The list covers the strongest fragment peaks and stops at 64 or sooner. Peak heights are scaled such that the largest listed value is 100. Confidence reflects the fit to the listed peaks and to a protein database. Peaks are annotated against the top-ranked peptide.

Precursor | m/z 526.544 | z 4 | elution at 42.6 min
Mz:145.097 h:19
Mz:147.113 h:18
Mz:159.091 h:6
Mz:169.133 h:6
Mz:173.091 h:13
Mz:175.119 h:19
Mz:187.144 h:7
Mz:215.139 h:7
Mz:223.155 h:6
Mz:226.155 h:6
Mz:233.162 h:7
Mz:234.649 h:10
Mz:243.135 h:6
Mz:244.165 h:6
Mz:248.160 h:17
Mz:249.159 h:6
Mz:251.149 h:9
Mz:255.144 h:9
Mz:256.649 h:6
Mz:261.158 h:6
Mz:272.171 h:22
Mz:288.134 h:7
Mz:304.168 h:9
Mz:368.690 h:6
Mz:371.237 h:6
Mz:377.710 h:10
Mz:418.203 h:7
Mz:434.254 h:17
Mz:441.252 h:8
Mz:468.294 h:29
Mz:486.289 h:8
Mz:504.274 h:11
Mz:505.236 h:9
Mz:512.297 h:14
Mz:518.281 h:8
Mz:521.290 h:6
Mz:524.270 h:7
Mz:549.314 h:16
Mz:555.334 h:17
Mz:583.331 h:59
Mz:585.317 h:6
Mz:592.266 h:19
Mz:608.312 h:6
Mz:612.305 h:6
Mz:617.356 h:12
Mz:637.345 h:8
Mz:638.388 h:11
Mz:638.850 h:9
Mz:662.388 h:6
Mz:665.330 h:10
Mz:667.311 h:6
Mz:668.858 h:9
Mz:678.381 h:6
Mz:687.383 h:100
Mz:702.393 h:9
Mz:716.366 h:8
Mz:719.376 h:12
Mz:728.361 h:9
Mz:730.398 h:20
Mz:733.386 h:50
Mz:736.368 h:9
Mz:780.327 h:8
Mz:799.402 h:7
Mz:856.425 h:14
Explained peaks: y(1) = 175.119, internal EL-CO = 215.139, y(4)²⁺ = 234.649, internal EL = 243.135, y(2)-NH3 = 255.144, b(5)²⁺ = 256.649, y(2) = 272.171, y(3) = 371.237, b(4) = 441.252, y(4) = 468.294, b(5) = 512.297, a(6) = 555.334, b(6) = 583.331, y(6) = 638.388, y(12)²⁺ = 638.850, b(13)²⁺ = 668.858, y(13)-H2O²⁺ = 678.381, y(13)²⁺ = 687.383, b(7) = 730.398, b(14)²⁺ = 733.386
Match: RVQGAAFPGRQPAELGPVPR (99%)
Formula: C93H151N31O25
Matched intensity: 51%
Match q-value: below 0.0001
Source protein: PIDD1 alternative open reading frame protein (PIDD1, C0HMD6)
Position in protein: 36-55
Taxon: Homo sapiens
Neutral mass: 2102.147 Da
Residues whose order the peaks leave open: R1-G4, G9-A13, L15-G16

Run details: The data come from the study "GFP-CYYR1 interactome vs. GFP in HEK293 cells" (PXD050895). The origin of the sample is Homo sapiens. Experimental condition: strain: HEK293; material: cell lysate; extract: GFP-Trap affinity pull-down. Cleavage enzyme: trypsin. Fragmentation: HCD; instrument: Q Exactive HF-X.